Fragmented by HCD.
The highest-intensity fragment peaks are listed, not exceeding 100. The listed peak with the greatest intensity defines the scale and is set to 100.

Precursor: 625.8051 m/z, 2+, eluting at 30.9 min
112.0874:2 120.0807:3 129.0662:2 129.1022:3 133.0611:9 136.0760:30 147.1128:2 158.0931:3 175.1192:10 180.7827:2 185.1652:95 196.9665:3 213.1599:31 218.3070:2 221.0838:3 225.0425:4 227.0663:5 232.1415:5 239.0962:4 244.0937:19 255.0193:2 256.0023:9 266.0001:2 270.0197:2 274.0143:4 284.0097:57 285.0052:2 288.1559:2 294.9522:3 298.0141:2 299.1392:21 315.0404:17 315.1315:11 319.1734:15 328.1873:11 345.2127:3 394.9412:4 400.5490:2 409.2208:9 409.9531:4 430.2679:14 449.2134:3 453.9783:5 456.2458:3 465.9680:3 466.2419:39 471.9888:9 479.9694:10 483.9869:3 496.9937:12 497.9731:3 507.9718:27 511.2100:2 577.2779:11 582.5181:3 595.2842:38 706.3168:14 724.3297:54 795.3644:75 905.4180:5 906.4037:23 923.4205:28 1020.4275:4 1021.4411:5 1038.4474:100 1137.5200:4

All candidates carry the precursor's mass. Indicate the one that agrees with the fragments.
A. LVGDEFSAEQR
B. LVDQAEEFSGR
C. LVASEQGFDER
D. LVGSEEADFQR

B, sequence LVDQAEEFSGR. Matched b and y ion counts: 4 for A, 13 for B, 4 for C and 4 for D.

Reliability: secure
Assignments:
112.0874 → immonium R-NH3
120.0807 → immonium F
158.0931 → y1-NH3
175.1192 → y1
185.1652 → a2
213.1599 → b2
232.1415 → y2
244.0937 → internal DQ
315.1315 → internal DQA
319.1734 → y3
328.1873 → b3
449.2134 → y4-NH3
456.2458 → b4
466.2419 → y4
511.2100 → y9-NH3^2
577.2779 → y5-H2O
595.2842 → y5
706.3168 → y6-H2O
724.3297 → y6
795.3644 → y7
905.4180 → y8-H2O
906.4037 → y8-NH3
923.4205 → y8
1038.4474 → y9
1137.5200 → y10